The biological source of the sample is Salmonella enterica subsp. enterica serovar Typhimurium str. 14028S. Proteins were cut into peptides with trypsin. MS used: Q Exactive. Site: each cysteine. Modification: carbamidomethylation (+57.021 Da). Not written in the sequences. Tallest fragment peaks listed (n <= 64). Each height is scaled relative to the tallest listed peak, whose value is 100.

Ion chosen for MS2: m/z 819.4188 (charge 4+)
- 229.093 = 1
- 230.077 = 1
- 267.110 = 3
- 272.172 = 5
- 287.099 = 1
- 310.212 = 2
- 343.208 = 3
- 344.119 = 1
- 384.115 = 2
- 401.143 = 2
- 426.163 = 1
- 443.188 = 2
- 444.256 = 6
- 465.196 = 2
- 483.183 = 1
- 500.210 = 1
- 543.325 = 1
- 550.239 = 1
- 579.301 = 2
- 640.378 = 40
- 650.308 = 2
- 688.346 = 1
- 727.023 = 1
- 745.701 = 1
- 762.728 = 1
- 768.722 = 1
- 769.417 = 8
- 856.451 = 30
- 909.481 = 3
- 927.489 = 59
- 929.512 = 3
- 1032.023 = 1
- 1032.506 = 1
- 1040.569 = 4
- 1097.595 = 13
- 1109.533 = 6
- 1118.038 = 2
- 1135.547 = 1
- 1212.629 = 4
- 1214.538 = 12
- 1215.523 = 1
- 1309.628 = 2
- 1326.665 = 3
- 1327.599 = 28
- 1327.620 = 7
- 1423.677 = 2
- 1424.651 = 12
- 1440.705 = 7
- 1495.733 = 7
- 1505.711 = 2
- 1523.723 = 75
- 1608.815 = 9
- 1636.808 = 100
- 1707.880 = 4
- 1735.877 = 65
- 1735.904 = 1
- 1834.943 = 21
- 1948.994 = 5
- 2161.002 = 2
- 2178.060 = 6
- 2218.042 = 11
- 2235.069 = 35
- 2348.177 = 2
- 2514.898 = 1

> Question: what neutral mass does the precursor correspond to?
3273.646 Da, where the mass equals 4 times (m/z − 1.00728).

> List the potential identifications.
HEGPEGQGHLGDLPVLVVNNDGIASEPVTAPR (prob. 0.99)

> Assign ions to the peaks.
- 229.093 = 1 internal-NN
- 230.077 = 1 internal-ND
- 267.110 = 3 b2
- 272.172 = 5 y2
- 287.099 = 1 internal-NDG
- 310.212 = 2 internal-LPV
- 343.208 = 3 y3
- 344.119 = 1 internal-NND
- 384.115 = 2 unknown
- 401.143 = 2 internal-NNDG
- 426.163 = 1 unknown
- 443.188 = 2 internal-VNND
- 444.256 = 6 y4
- 465.196 = 2 b9++
- 483.183 = 1 unknown
- 500.210 = 1 unknown
- 543.325 = 1 y5
- 550.239 = 1 unknown
- 579.301 = 2 b17+++
- 640.378 = 40 y6
- 650.308 = 2 unknown
- 688.346 = 1 b20+++
- 727.023 = 1 unknown
- 745.701 = 1 b22+++
- 762.728 = 1 unknown
- 768.722 = 1 unknown
- 769.417 = 8 y7
- 856.451 = 30 y8
- 909.481 = 3 y9-H2O
- 927.489 = 59 y9
- 929.512 = 3 unknown
- 1032.023 = 1 b20++
- 1032.506 = 1 unknown
- 1040.569 = 4 y10
- 1097.595 = 13 y11
- 1109.533 = 6 b22-NH3++
- 1118.038 = 2 b22++
- 1135.547 = 1 unknown
- 1212.629 = 4 y12
- 1214.538 = 12 unknown
- 1215.523 = 1 unknown
- 1309.628 = 2 y13-NH3
- 1326.665 = 3 y13
- 1327.599 = 28 b13
- 1327.620 = 7 unknown
- 1423.677 = 2 y14-NH3
- 1424.651 = 12 b14
- 1440.705 = 7 y14
- 1495.733 = 7 a15
- 1505.711 = 2 b15-H2O
- 1523.723 = 75 b15
- 1608.815 = 9 a16
- 1636.808 = 100 b16
- 1707.880 = 4 a17
- 1735.877 = 65 b17
- 1735.904 = 1 unknown
- 1834.943 = 21 b18
- 1948.994 = 5 b19
- 2161.002 = 2 unknown
- 2178.060 = 6 b21
- 2218.042 = 11 b22-NH3
- 2235.069 = 35 b22
- 2348.177 = 2 b23
- 2514.898 = 1 unknown